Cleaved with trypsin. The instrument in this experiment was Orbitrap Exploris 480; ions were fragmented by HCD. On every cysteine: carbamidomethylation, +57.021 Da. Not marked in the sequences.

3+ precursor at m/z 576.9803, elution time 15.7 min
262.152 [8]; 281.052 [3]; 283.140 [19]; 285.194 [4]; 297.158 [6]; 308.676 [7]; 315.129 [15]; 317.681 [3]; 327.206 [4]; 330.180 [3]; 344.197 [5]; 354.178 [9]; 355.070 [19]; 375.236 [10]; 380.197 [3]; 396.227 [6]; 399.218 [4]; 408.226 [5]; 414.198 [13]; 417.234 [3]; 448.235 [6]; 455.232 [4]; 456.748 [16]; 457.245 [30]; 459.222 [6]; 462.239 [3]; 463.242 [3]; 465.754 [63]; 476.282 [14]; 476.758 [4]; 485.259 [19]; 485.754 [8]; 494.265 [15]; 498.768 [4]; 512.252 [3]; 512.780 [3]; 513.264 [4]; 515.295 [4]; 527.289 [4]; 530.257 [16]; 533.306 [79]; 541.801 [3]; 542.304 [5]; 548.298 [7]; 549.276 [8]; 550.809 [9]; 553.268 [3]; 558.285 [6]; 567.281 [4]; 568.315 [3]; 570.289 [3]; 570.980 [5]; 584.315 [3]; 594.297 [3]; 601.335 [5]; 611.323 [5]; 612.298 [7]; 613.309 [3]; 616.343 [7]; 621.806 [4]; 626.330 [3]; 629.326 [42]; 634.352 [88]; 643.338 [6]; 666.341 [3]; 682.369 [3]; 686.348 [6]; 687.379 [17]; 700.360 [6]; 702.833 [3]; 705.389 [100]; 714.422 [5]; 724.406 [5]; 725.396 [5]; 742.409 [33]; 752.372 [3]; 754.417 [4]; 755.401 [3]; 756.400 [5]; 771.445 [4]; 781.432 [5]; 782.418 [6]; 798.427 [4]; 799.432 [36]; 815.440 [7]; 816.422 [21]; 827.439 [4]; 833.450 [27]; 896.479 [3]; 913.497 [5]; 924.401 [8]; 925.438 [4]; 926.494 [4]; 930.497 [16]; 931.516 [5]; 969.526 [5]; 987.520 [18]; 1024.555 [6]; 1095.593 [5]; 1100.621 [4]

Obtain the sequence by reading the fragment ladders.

For the precursor at m/z 576.9803 in charge state 3+, the neutral mass is 1727.919 Da.

Series: y; read from: C-terminus; start: water plus a proton (19.018):
y2 262.152: +243.134 = a gap that may be D + K, or R + S (this step gives no order)
y3 375.236: +113.084 = L/I
y4 476.282: +101.046 = T
y5 533.306: +57.024 = G
y6 634.352: +101.046 = T
y7 705.389: +71.037 = A
y8 833.450: +128.061 = Q
y9 930.497: +97.047 = P
y10 987.520: +57.023 = G
y11 1100.621: +113.101 = L/I
Subtracting the last y ion from MH+: 628.31 = a gap of unknown composition

Reading from the N-terminal end, the b series starts at a proton (1.007):
b ion 330.180: +329.173 = a gap of unknown composition
b ion 459.222: +129.042 = E
b ion 530.257: +71.035 = A
b ion 629.326: +99.069 = V
b ion 742.409: +113.083 = L/I
b ion 799.432: +57.023 = G
b ion 896.479: +97.047 = P
b ion 1024.555: +128.076 = Q
b ion 1095.593: +71.038 = A

The steps fix [gap 329.173]EAVLGPQATGTL[gap 243.134], where a mass stands for residues that they leave open. Read L as L or I.

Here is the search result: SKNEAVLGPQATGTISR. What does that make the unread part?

The gap of 329.173 is SKN, calculated 329.170.
The gap of 243.134 is SR, calculated 243.133.
The peptide's calculated mass is 1727.917 Da.

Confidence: 99%
Assigned peaks: y7 at 705.389; y6 at 634.352; y5 at 533.306; y9++ at 465.754; b6 at 629.326; b8 at 799.432; b7 at 742.409; y9-NH3++ at 457.245; y8 at 833.450; y8-NH3 at 816.422; y10-H2O++ at 485.259; int(GPQ) at 283.140; y10 at 987.520; y7-H2O at 687.379; b5 at 530.257; y9 at 930.497; y9-H2O++ at 456.748; y10++ at 494.265; int(NEA) at 315.129; y4 at 476.282; int(NEAV) at 414.198; y3 at 375.236; y11++ at 550.809; int(GPQA) at 354.178; y2 at 262.152; y10-NH3++ at 485.754; b11++ at 548.298; y6-H2O++ at 308.676; y8-H2O at 815.440; y6-H2O at 616.343; b6-NH3 at 612.298; b4 at 459.222; int(LGPQ) at 396.227; b10 at 1024.555; b8-NH3 at 782.418; int(PQA) at 297.158; y7-H2O++ at 344.197; a6 at 601.335; b7-NH3 at 725.396; y8-H2O++ at 408.226; b8-H2O at 781.432; precursor-H2O+++ at 570.980; y11-NH3++ at 542.304; y10-H2O at 969.526; b7-H2O at 724.406; b11 at 1095.593; b6-H2O at 611.323; y11 at 1100.621; y5-H2O at 515.295; b3 at 330.180; b10++ at 512.780; y11-H2O++ at 541.801; y8++ at 417.234; b9 at 896.479; b5-H2O at 512.252; y6++ at 317.681